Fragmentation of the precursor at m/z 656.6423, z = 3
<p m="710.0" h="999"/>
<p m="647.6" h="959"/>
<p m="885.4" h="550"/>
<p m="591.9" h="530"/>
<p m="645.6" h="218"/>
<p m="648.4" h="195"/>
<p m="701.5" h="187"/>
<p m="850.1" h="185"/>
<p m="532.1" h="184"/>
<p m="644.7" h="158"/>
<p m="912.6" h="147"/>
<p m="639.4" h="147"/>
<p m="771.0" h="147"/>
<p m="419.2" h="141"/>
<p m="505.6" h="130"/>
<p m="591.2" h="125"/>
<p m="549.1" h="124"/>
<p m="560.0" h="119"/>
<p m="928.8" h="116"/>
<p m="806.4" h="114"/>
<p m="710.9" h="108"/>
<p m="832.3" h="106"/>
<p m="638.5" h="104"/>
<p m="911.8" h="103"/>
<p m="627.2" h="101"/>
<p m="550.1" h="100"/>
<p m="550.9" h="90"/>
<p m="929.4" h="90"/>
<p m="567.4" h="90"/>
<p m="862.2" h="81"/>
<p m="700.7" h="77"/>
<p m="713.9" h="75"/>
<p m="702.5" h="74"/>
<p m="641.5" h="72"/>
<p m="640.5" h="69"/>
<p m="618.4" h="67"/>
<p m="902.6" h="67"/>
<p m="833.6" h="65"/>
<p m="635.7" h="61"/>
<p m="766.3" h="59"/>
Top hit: EFC[Carbamidomethyl]IPTSSTIEQQNSAR
Confidence: 0.90
Modifications: carbamidomethylation on C3 | Molecular formula: C81H130N24O31S | Theoretical neutral mass: 1966.9055 Da | Mass error: -0.2 ppm | Matched intensity: 41% | Bond coverage: 6 of 16 | Measured neutral mass: 1966.905 Da | Order not fixed by the main ion series: E1-C3, T6-S7, S8-I10, E11-S15, A16-R17
Fragment assignments: 419.2 is b3-H2O, 532.1 is b4-H2O, 560.0 is b10-H2O^2, 567.4 is y10^2, 647.6 is b5, 648.4 is b5 isotope, 710.0 is y13^2, 766.3 is y14^2, 832.3 is y7, 862.2 is b15^2

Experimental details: Organism(s): Mus musculus. Sample details: material: brain HA immunoprecipitate, HA-MOP gel band; genotype: HA-MOP knock-in (HA-tagged Oprm1); treatment: etonitazene; dose: 30 µg/kg i.p; time: 30 min; extract: anti-HA immunoprecipitation, in-gel tryptic digest. Digest: trypsin. How were the spectra acquired? On LTQ Orbitrap Velos, using CID. Fragments were measured at unit resolution, so match them within 0.5 m/z.